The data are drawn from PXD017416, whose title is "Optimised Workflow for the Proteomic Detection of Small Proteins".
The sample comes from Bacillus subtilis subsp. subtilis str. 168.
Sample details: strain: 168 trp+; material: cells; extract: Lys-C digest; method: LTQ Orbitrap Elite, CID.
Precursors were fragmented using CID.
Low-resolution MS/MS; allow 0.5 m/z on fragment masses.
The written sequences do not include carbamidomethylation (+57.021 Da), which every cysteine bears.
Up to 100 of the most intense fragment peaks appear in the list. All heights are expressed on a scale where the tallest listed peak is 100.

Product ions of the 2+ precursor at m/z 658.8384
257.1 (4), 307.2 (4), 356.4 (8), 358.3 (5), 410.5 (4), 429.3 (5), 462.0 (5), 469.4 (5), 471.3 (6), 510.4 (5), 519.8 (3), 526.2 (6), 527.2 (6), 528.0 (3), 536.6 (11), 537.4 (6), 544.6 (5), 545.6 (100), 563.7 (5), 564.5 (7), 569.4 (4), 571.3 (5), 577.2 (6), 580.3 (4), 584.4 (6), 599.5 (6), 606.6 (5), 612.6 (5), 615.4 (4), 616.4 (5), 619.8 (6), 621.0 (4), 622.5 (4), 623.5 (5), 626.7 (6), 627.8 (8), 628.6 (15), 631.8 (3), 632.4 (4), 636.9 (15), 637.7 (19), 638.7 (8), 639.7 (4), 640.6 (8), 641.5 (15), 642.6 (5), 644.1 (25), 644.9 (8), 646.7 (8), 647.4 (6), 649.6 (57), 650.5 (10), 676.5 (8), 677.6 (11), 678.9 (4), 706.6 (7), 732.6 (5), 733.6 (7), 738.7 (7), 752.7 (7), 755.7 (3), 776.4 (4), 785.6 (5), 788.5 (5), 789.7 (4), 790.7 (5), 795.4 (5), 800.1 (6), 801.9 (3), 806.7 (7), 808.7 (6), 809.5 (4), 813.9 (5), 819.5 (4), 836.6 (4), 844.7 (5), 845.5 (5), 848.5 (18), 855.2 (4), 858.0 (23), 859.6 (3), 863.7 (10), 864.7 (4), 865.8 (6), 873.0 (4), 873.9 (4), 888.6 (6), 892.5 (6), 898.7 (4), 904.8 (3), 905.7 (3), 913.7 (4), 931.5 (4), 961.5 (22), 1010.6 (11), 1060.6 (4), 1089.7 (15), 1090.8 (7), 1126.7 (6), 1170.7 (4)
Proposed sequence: [+43.0058]-NVVIDPVMVCK
How sure: probable
Mods: carbamylation on the N-terminus
Chemical formula: C56H97N15O17S2
Calculated monoisotopic mass: 1315.6628 Da
Matched intensity: 18%
Bond coverage: 6 of 10
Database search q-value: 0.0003
From protein: Pyridoxine kinase (pdxK, P39610)
Residues whose order the peaks leave open: N1-V2, P6-V9
Fragment matches:
b2 257.1
y2 307.2
b3 356.4
b4 469.4
b5 584.4
precursor-H2O++ 649.6
y7 848.5
y8 961.5
b9 1010.6
y9 1060.6
b10 1170.7